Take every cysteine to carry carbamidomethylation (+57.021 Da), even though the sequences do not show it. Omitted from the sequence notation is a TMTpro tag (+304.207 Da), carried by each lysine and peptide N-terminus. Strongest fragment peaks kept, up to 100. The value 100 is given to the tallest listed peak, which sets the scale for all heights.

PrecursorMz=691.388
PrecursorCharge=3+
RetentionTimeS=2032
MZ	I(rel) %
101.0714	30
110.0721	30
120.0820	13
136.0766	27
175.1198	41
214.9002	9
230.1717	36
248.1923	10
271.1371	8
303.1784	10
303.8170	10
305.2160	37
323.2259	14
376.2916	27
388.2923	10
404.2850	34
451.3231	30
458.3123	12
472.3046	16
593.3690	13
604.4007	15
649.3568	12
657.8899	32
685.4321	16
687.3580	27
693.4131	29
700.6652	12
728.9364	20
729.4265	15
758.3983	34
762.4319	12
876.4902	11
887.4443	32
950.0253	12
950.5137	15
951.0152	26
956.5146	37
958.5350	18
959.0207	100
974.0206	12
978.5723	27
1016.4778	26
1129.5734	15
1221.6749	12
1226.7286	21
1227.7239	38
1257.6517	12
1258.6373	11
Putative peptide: RLQLQLEEAAAQNQR (very likely)
Elemental formula: C81[13C]7H151N27[15N]2O28
Calculated mass: 2071.1459 Da
Backbone bonds with an ion: 8 of 14
From protein: RUN domain-containing protein 3A (Rundc3a, O08576)
Protein positions: 288-302
Measured neutral mass: 2071.142 Da
Marked peaks: 101.0714 is immonium Q, 175.1198 is y1, 303.1784 is y2, 305.2160 is cleaved tag, 472.3046 is b5^2+, 593.3690 is b7^2+, 657.8899 is b8^2+, 685.4321 is b3-NH3, 687.3580 is y6, 693.4131 is b9^2+, 728.9364 is b10^2+, 758.3983 is y7, 876.4902 is b13-H2O^2+, 887.4443 is y8, 1016.4778 is y9, 1129.5734 is y10

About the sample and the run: The sample was obtained from Mus musculus. Conditions of this sample: material: medial prefrontal cortex. Proteolysis: trypsin. MS/MS acquired on Orbitrap Fusion Lumos.